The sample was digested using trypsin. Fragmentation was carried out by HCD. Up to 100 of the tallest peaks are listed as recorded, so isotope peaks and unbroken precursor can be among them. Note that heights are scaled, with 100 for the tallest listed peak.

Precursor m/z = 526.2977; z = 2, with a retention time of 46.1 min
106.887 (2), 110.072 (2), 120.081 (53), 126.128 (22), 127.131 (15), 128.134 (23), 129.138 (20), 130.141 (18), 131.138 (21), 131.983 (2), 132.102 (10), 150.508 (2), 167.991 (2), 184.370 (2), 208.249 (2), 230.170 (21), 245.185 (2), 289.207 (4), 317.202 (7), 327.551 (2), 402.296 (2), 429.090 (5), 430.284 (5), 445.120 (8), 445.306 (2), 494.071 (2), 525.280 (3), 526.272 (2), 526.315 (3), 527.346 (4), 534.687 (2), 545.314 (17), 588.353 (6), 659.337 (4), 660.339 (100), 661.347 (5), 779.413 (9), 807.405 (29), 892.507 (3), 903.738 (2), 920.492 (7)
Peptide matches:
1) (tmt)-SLDDFLL (confidence 80%)
2) (tmt)-SLDDFLI (confidence 10%)
Mass alone cannot separate the I and L versions.
Peaks accounted for (best match): 660.339: b4; 120.081: imm. F; 807.405: b5; 128.134: reporter ion; 126.128: reporter ion; 230.170: cleaved tag; 131.138: reporter ion; 129.138: reporter ion; 130.141: reporter ion; 545.314: b3; 127.131: reporter ion; 132.102: y1; 779.413: a5; 920.492: b6; 317.202: b1; 661.347: b4 iso1; 430.284: b2; 289.207: a1; 245.185: y2